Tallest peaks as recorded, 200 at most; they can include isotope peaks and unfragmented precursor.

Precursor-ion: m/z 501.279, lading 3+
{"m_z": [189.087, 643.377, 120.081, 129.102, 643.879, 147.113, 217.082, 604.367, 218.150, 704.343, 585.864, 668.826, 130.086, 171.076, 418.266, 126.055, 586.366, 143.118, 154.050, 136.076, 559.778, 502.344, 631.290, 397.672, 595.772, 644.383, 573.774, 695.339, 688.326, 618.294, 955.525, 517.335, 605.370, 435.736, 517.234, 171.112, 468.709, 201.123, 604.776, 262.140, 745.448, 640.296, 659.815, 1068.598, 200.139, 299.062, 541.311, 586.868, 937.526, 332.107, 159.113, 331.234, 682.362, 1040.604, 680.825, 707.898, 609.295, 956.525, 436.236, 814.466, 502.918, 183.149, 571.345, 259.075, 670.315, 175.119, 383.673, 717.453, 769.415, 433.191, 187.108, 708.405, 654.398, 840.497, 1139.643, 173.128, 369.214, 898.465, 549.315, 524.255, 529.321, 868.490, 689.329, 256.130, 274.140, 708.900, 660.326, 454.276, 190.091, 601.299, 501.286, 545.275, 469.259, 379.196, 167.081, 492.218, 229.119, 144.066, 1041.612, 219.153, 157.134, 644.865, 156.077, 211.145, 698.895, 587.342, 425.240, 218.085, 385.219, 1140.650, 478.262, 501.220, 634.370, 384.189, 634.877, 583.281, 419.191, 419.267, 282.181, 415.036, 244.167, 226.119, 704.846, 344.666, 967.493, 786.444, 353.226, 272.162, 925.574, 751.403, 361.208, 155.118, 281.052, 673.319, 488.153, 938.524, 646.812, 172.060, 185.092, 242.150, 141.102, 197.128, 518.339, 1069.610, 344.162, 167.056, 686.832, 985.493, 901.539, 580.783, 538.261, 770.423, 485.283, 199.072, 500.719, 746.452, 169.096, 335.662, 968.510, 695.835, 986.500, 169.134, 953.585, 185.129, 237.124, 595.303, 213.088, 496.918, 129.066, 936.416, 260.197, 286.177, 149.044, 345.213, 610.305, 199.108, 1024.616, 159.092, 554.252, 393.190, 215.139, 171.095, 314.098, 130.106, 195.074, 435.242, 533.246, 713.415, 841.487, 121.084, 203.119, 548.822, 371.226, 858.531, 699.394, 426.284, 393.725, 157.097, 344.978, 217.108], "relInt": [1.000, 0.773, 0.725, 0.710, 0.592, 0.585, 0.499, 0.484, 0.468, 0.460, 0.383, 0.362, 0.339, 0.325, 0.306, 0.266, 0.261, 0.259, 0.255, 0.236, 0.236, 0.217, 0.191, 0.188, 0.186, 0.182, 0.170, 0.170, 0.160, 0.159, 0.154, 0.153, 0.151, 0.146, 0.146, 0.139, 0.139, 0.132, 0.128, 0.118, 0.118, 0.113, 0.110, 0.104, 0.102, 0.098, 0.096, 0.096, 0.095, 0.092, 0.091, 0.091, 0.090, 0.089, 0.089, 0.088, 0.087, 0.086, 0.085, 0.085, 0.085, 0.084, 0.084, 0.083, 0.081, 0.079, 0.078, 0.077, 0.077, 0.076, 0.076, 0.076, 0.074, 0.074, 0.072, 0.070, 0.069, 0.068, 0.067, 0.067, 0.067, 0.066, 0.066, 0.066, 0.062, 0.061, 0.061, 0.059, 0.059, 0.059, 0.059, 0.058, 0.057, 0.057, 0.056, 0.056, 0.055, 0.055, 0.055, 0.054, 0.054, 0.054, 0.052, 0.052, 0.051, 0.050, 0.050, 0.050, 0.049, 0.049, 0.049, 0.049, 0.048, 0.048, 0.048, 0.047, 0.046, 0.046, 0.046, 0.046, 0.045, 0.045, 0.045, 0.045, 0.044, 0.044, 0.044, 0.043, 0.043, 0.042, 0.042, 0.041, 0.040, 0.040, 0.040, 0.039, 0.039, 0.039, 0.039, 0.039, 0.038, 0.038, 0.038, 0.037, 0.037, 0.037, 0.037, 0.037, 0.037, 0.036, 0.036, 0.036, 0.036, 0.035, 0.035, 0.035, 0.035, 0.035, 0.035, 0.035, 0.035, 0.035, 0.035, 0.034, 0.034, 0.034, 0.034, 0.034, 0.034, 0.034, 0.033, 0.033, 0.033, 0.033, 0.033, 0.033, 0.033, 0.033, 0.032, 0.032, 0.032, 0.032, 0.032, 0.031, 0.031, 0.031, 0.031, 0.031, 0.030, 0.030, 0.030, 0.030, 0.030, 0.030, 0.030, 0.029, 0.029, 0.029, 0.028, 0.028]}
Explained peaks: [(147.113, "y1+"), (218.150, "y2+"), (331.234, "y3+"), (418.266, "y4+"), (517.335, "y5+"), (604.367, "y6+"), (717.453, "y7+"), (901.539, "y9+"), (529.321, "y10++"), (585.864, "y11++"), (643.377, "y12++"), (707.898, "y13++"), (217.082, "b2+"), (332.107, "b3+"), (601.299, "b5+"), (688.326, "b6+"), (344.666, "b6++"), (393.190, "b7++"), (898.465, "b8+"), (985.493, "b9+"), (129.102, "y1-H2O+"), (130.086, "y1-NH3+"), (200.139, "y2-H2O+"), (201.123, "y2-NH3+"), (587.342, "y6-NH3+"), (1040.604, "y10-NH3+"), (634.370, "y12-H2O++"), (698.895, "y13-H2O++"), (199.072, "b2-H2O+"), (314.098, "b3-H2O+"), (583.281, "b5-H2O+"), (670.315, "b6-H2O+"), (335.662, "b6-H2O++"), (384.189, "b7-H2O++"), (967.493, "b9-H2O+"), (189.087, "a2+"), (256.130, "int(SVS-H2O)"), (272.162, "int(SIA)"), (274.140, "int(SVS)"), (371.226, "int(VSIA)"), (385.219, "int(DLR)"), (454.276, "int(LRSP)"), (130.106, "y1-H2O+ isotope"), (190.091, "a2+ isotope"), (218.085, "b2+ isotope"), (219.153, "y2+ isotope"), (419.267, "y4+ isotope"), (518.339, "y5+ isotope"), (586.366, "y11++ isotope"), (586.868, "y11++ 2nd isotope"), (605.370, "y6+ isotope"), (634.877, "y12-H2O++ isotope"), (643.879, "y12++ isotope"), (644.383, "y12++ 2nd isotope"), (689.329, "b6+ isotope"), (699.394, "y13-H2O++ isotope"), (708.405, "y13++ isotope"), (708.900, "y13++ 2nd isotope"), (986.500, "b9+ isotope"), (1041.612, "y10-NH3+ isotope")]
Proposed peptide: SEDLRSPLSVSIAK
Probability correct: 0.99
Alternatives: none close
Calculated mass: 1500.8148 Da; Backbone bonds with an ion: 13 of 13; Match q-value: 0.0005; From protein: Cystatin kininogen-type domain-containing protein (kng1, A0A8P4KQN8); Residues: 236-249; Peptide ends: one end was not made by the enzyme; Order not fixed by the main ion series: none

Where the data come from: Organism of origin: Dicentrarchus labrax. Sample details: material: blood serum. Cleavage enzyme: trypsin. Instrument = Orbitrap Exploris 480.